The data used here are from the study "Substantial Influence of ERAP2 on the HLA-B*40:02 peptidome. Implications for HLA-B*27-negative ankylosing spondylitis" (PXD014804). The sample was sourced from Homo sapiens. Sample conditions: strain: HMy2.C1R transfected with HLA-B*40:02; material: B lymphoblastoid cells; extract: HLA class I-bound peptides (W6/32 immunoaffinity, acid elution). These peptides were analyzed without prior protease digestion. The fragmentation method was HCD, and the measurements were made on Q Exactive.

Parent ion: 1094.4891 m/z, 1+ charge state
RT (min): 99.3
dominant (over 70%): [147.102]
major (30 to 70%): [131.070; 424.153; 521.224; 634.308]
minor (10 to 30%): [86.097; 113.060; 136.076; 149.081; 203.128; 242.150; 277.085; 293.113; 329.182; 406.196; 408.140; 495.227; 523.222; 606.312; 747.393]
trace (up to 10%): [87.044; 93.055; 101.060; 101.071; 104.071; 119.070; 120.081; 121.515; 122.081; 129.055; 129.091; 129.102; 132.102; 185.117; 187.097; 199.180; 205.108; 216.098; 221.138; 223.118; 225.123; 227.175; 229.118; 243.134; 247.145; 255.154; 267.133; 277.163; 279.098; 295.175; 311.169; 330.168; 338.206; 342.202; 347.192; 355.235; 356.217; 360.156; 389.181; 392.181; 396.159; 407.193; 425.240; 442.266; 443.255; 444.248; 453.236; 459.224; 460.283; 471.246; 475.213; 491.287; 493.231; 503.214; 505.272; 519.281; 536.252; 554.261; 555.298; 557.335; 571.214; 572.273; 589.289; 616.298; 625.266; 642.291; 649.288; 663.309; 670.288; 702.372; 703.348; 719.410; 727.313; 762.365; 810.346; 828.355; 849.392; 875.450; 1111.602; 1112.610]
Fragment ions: 267.13 -> y2; 572.27 -> y5; 277.09 -> b2; 424.15 -> b3; 523.22 -> b4; 670.29 -> b5; 727.31 -> b6; 828.36 -> b7; 407.19 -> y4-H2O; 554.26 -> y5-H2O; 360.16 -> b3-CH4SO; 459.22 -> b4-CH4SO; 663.31 -> b6-CH4SO; 810.35 -> b7-H2O; 396.16 -> a3; 495.23 -> a4; 642.29 -> a5; 120.08 -> imm. F
Peptide: M(ox)EFVFGTTF (prob. 99%)
Modifications: oxidation on M1 | Chemical formula: C52H71N9O15S | Theoretical neutral mass: 1093.4790 Da | Error: +2.5 ppm | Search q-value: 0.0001 | Protein match: Structural maintenance of chromosomes protein 2 (SMC2, O95347) | Residues: 620-628 | Protein's organism: Homo sapiens